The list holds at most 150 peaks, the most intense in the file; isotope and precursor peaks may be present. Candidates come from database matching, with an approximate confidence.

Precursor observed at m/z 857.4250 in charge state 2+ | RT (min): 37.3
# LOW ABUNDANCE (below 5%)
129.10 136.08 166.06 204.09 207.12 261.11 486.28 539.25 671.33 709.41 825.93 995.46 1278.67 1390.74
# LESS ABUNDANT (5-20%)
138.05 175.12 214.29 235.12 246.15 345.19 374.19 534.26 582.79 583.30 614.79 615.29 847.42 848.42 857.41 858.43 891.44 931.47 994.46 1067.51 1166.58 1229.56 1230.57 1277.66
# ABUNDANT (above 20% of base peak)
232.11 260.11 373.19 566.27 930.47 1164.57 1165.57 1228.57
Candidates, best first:
  C(+57.02)VILPHM(+15.99)GTNTVEAR, 99%
Chemical formula: C71H120N22O23S2
Monoisotopic mass: 1712.8338 Da
Error: +1.0 ppm
Explained intensity: 87%
Protein: Glyoxylate reductase/hydroxypyruvate reductase (DPMN_168423, A0A9D4F1R7)
Location: 281-295
Protein's organism: Dreissena polymorpha
Order not fixed by the main ion series: C1-V2, G8-E13
Peak identities: y1 at 175.12, int PH-CO at 207.12, a2 at 232.11, int PH at 235.12, y2 at 246.15, b2 at 260.11, b2 iso1 at 261.11, a3 at 345.19, b3 at 373.19, b3 iso1 at 374.19, b4 at 486.28, y10-CH4SO++ at 534.26, y10++ at 566.27, y11-CH4SO++ at 582.79, y11-CH4SO++ iso1 at 583.30, y11++ at 614.79, y11++ iso1 at 615.29, y12++ at 671.33, y8 at 847.42, y8 iso1 at 848.42, y9-CH4SO at 930.47, y9-CH4SO iso1 at 931.47, y9 at 994.46, y9 iso1 at 995.46, y11-CH4SO at 1164.57, y11-CH4SO iso1 at 1165.57, y11-CH4SO iso2 at 1166.58, y11 at 1228.57, y12-CH4SO at 1277.66, y12-CH4SO iso1 at 1278.67, y13-CH4SO at 1390.74

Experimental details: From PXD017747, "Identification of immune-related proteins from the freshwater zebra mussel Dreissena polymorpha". Sample from Dreissena polymorpha. The peptides come from proteins digested with trypsin. Tandem mass spectra were obtained on Q Exactive HF.